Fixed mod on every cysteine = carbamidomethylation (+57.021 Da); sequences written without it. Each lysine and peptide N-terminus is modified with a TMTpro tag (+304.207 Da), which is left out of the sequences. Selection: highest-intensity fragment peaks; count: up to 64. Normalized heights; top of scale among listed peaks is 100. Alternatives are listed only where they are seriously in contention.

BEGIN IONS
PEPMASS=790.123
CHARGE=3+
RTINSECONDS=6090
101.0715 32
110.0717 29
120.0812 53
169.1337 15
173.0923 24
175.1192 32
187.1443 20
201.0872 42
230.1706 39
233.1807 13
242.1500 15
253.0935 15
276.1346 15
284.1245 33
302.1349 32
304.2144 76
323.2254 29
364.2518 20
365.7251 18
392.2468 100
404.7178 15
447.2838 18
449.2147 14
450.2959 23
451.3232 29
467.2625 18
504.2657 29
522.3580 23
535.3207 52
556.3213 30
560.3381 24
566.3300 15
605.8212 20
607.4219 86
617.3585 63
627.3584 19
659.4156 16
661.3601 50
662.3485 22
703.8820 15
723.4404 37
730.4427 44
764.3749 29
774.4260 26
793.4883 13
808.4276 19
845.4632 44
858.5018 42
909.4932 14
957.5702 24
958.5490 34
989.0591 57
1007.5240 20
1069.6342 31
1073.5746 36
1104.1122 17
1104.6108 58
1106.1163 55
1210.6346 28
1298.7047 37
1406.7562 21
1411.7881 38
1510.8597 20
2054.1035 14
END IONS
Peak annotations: y1 = 175.1192, y6 = 1069.6342, y6++ = 535.3207, y9 = 1411.7881, y14+++ = 627.3584, y15++ = 989.0591, b1 = 392.2468, b3 = 560.3381, b5 = 730.4427, b7 = 957.5702, a1 = 364.2518, int. AIG = 242.1500, int. PAIGLN = 566.3300
Candidate peptides:
1. SPAIGLNNLDKAYVER	85%
Formula: C93[13C]14H176N24[15N]4O31; Calculated mass: 2367.3407 Da; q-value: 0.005; Species: Homo sapiens

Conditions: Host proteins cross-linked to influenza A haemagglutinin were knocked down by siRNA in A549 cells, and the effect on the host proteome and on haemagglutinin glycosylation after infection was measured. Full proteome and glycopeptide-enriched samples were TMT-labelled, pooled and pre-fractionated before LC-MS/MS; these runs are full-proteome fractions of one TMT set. Recorded for this sample: organism: Homo sapiens; influenza A virus; strain: A549; material: cells; fraction: F14. The enzyme used for digestion was trypsin. Method used for fragmentation: HCD.